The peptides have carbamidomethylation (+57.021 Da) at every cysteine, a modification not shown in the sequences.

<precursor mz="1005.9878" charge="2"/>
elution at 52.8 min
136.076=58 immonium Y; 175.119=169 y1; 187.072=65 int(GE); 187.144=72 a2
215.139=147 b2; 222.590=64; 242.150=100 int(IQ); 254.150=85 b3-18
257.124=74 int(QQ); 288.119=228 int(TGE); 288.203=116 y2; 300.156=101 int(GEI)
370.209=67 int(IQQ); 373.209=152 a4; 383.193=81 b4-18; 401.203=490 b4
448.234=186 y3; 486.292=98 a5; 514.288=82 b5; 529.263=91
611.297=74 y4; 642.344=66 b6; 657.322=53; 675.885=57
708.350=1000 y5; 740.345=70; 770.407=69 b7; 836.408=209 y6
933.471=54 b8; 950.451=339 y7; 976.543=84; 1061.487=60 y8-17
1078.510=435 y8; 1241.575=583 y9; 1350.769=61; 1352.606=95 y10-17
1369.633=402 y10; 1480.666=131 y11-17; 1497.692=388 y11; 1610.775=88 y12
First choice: ITGEIQQYQNQPYCLR (confidence 99%)
PTMs: only the fixed ones
Calculated mass: 2009.9629 Da
Precursor mass error: -0.9 ppm
Intensity explained: 93%
Bonds covered: 13 of 15

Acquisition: The sample was taken from Homo sapiens. Recorded for this sample: material: bladder tissue; method: LC-MS/MS, Q Exactive HF. The data were collected using HCD fragmentation.